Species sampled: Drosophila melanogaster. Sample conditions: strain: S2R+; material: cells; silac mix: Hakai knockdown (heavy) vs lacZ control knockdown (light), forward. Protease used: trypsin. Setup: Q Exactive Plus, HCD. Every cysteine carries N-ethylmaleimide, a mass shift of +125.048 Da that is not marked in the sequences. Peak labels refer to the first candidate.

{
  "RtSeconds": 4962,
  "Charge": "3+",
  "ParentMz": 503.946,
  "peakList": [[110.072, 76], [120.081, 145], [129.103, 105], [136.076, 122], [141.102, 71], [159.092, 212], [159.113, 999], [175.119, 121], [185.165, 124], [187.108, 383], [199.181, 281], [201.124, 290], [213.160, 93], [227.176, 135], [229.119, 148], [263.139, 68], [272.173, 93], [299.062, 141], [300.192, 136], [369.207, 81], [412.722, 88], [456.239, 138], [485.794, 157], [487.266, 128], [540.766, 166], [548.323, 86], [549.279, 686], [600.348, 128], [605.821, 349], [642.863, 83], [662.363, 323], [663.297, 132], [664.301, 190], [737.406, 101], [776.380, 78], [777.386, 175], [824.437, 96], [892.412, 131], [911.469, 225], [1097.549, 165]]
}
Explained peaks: y1 (175.119), y2 (272.173), y4 (487.266), y5 (600.348), y6 (737.406), y6(2+) (369.207), y7 (824.437), y7(2+) (412.722), y8 (911.469), y8(2+) (456.239), y9 (1097.549), y9(2+) (549.279), y10(2+) (605.821), y11(2+) (662.363), b2 (187.108), b3 (300.192), y9-NH3(2+) (540.766), a2 (159.113), int(VI-CO) (185.165), int(II-CO) (199.181), int(VI) (213.160), int(II) (227.176), immonium H (110.072), immonium W (159.092)
Assignment: SVIIWSSHLTNPR
ID confidence: almost certain
Not ruled out: none
Calculated monoisotopic mass: 1508.8100 Da
Share of listed intensity explained: 72%
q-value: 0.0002
Protein: beta-N-acetylhexosaminidase (Hexo2, Q9W3C4)
Residues: 459-471
Organism: Drosophila melanogaster
Observed mass: 1508.816 Da
Order not fixed by the main ion series: S1-V2, T10-N11